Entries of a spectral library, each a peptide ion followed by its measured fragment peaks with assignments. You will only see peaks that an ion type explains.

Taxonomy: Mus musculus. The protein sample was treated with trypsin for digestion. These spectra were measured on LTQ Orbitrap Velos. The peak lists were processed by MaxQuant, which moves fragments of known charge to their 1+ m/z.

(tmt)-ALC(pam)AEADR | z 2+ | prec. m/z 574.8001
-----
	1148.594	72 parent
	859.459	7 b(6)
	848.395	18 y(7)
	788.419	28 b(5)
	760.426	9 a(5)
	735.310	15 y(6)
	659.378	23 b(4)
	631.381	4 a(4)
	588.339	27 b(3)
	561.261	9 y(5)
	560.344	7 a(3)
	490.223	3 y(4)
	488.218	2 int(LC(pam)AE)
	446.171	2 int(C(pam)AEA)
	414.292	26 b(2)
	386.297	7 a(2)
	375.134	8 int(C(pam)AE)
	361.184	24 y(3)
	359.177	3 int(LC(pam)A)
	344.158	5 y(3)-NH3
	301.208	32 b(1)
	290.147	4 y(2)
	288.138	4 int(LC(pam))
	273.213	17 a(1)
	273.120	16 y(2)-NH3
	246.091	5 int(C(pam)A)
	230.171	45 tag ion
	218.096	2 int(C(pam)A-CO)
	201.087	4 int(AE)
	187.071	3 int(AD)
	175.119	100 y(1)
	173.092	2 int(AE-CO)
	159.077	2 int(AD-CO)
	158.093	15 y(1)-NH3
	112.087	10 imm. R-NH3
	102.055	10 imm. E
-----
Estimated probability: 99%

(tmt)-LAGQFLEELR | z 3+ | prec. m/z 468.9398
-----
	806.449	28 y(6)
	746.447	32 b(5)
	729.419	7 b(5)-NH3
	718.452	10 a(5)
	659.378	55 y(5)
	599.377	89 b(4)
	571.382	16 a(4)
	546.293	89 y(4)
	529.269	2 y(4)-NH3
	528.283	9 y(4)-H2O
	471.317	38 b(3)
	417.249	20 y(3)
	414.295	18 b(2)
	372.177	3 int(LEE)
	354.170	2 int(LEE-H2O)
	343.256	13 b(1)
	315.261	4 a(1)
	288.206	24 y(2)
	271.180	5 y(2)-NH3
	259.095	3 int(EE)
	243.136	2 int(LE)
	230.173	3 tag ion
	215.140	4 int(LE-CO)
	186.089	3 int(GQ)
	175.121	18 y(1)
	158.094	3 y(1)-NH3
	120.082	100 imm. F
	112.089	1 imm. R-NH3
	102.056	4 imm. E
	101.072	6 imm. Q
-----
Estimated probability: 99%

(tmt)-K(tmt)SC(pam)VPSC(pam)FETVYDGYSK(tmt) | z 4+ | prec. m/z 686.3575
-----
	961.476	45 y(6)
	891.464	50 b(11)^2
	841.950	54 b(10)^2
	832.929	100 b(10)-H2O^2
	798.432	69 y(5)
	791.412	54 b(9)^2
	683.393	78 y(4)
	653.344	52 b(7)^2
	463.309	52 y(2)
	376.270	41 y(1)
	136.076	97 imm. Y
-----
Estimated probability: 99%

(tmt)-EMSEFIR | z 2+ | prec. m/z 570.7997
-----
	1140.595	70 parent
	853.401	49 b(5)
	825.400	16 a(5)
	782.386	30 y(6)
	706.330	100 b(4)
	678.336	26 a(4)
	651.354	10 y(5)
	577.287	22 b(3)
	559.272	6 b(3)-H2O
	490.252	10 b(2)
	462.259	7 a(2)
	435.273	18 y(3)
	359.213	17 b(1)
	331.219	6 a(1)
	288.204	7 y(2)
	271.176	12 y(2)-NH3
	230.171	41 tag ion
	219.082	7 int(MS)
	175.119	83 y(1)
	158.093	14 y(1)-NH3
	120.081	71 imm. F
	112.087	10 imm. R-NH3
	102.055	13 imm. E
-----
Estimated probability: 99%